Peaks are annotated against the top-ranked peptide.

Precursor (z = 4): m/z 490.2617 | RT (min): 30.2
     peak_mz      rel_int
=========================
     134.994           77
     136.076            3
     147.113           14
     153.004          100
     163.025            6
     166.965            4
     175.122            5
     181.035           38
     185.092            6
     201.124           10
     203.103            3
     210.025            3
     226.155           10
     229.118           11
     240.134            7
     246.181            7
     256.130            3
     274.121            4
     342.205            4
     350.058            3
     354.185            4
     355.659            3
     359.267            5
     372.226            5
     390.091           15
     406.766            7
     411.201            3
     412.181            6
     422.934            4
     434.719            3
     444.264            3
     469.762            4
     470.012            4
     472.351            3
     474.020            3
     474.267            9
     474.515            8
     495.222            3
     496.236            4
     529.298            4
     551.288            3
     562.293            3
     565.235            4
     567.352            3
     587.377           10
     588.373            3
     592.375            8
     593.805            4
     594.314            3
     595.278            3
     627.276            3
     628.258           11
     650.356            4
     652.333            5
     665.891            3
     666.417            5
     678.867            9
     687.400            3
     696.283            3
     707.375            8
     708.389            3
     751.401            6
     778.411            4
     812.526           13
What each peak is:
y1	147.113
y7	812.526
b6	628.258
y5	587.377
y11++	592.375
y2	246.181
y7++	406.766
b2	240.134
b4	412.181
y3	359.267
int GSKV	372.226
int PKDILV	666.417
int DIL	342.205
b14+++	496.236
y12+++	444.264
b5-H2O	495.222
int PKDIL	567.352
y4	472.351
y12++	665.891
What it could be:
- (pyro)-QKGDTDM(ox)GSKVPKDILVK: near certain
Calculated mass: 1957.0190 Da | Share of listed intensity explained: 23% | Bond coverage: 10 of 17 | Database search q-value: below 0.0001 | Source protein: Manganese stabilising protein (PsbO, D8LG03) | Location: 300-317 | Organism: Ectocarpus siliculosus | Precursor neutral mass: 1957.018 Da | Order not shown by the fragments: Q1-K2, G3-D4, T5-D6, G8-V11, P12-K13

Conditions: Sample species: Ectocarpus siliculosus. Experimental condition: strain: Ec32; material: histones from isolated nuclei; extract: acid-extracted histones, SDS-PAGE gel band, protease digest. Digestion: trypsin. MS/MS on Q Exactive HF-X, fragmentation by HCD.